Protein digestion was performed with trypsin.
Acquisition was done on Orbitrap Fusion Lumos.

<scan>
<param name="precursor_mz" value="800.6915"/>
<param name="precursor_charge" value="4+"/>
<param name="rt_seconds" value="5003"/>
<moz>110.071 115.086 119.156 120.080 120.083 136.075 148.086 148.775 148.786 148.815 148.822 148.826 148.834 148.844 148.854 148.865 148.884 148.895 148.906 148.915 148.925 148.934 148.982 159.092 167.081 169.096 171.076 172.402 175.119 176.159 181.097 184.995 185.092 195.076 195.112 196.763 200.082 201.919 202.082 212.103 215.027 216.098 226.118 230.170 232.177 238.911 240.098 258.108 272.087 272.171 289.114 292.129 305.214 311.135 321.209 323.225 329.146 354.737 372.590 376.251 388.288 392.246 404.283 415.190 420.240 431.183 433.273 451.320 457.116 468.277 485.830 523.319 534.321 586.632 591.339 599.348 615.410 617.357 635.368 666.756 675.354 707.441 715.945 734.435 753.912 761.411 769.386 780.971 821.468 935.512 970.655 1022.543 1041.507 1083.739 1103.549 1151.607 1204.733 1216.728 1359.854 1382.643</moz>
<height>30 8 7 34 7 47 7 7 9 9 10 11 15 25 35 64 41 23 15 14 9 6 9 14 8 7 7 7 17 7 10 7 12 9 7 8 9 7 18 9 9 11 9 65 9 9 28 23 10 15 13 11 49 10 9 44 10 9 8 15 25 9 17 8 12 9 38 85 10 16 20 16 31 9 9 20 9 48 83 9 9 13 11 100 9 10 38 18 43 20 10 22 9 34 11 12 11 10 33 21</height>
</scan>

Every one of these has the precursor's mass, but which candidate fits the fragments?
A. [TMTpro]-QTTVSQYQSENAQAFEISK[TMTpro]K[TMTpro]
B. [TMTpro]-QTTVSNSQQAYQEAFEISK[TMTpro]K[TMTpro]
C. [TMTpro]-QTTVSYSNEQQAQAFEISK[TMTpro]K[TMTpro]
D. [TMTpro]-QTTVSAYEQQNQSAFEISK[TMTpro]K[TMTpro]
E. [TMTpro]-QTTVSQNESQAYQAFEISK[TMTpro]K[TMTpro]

Best fit: B

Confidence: 0.99
Labelled peaks: [(120.08, "imm F"), (136.08, "imm Y"), (289.11, "internal SNS"), (305.21, "tag ion"), (311.14, "internal QEA-H2O"), (329.15, "internal QEA"), (415.19, "internal SQQA"), (433.27, "b1"), (451.32, "y1"), (485.83, "y3++"), (534.32, "b2"), (617.36, "b3-H2O"), (635.37, "b3"), (715.95, "y7++"), (734.44, "b4"), (821.47, "b5"), (935.51, "b6"), (970.66, "y3"), (1022.54, "b7"), (1083.74, "y4"), (1359.85, "y6")]